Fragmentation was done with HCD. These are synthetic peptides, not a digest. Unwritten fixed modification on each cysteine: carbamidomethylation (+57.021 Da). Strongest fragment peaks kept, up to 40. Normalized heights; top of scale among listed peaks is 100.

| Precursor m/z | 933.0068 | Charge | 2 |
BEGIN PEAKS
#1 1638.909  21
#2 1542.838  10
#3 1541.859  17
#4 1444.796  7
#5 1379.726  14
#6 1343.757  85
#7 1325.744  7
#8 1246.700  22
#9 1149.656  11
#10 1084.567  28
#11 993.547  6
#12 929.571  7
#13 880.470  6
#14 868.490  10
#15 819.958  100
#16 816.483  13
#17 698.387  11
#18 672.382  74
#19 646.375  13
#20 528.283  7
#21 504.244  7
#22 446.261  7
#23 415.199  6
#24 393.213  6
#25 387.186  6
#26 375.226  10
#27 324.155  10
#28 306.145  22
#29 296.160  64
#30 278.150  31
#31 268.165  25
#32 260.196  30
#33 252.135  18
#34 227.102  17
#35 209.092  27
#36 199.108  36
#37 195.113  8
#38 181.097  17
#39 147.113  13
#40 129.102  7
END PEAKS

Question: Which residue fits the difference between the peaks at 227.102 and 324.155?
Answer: The observed gap, 97.053, agrees with the residue mass of proline (P), 97.053.

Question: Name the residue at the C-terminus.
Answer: Lysine, K.

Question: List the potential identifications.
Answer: EPPPTPPGYLGISLADLK
Confidence: very high

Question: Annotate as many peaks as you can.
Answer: y1-H2O = 129.102; y1 = 147.113; PP internal = 195.113; a2 = 199.108; b2-H2O = 209.092; b2 = 227.102; PPG internal = 252.135; y2 = 260.196; a3 = 296.160; b3-H2O = 306.145; b3 = 324.155; y3 = 375.226; SLAD internal = 387.186; PPPT internal = 393.213; PPGY internal = 415.199; y4 = 446.261; b5-H2O = 504.244; PPGYL internal = 528.283; y6 = 646.375; y13^2 = 672.382; y8 = 816.483; y16^2 = 819.958; y17^2 = 868.490; y9 = 929.571; y11 = 1149.656; y12 = 1246.700; y13-H2O = 1325.744; y13 = 1343.757; y14 = 1444.796; y15 = 1541.859; y16 = 1638.909

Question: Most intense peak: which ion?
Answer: It is y16^2 at m/z 819.958: the last 16 residues (PPTPPGYLGISLADLK), charge 2+.

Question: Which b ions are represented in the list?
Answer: b2 and b3.

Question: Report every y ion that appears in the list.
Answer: y1, y2, y3, y4, y6, y8, y9, y11, y12, y13, y14, y15, y16 and y17.

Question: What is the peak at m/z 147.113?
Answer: The signal at m/z 147.113 is annotated y1: the last residue (K), charge 1+.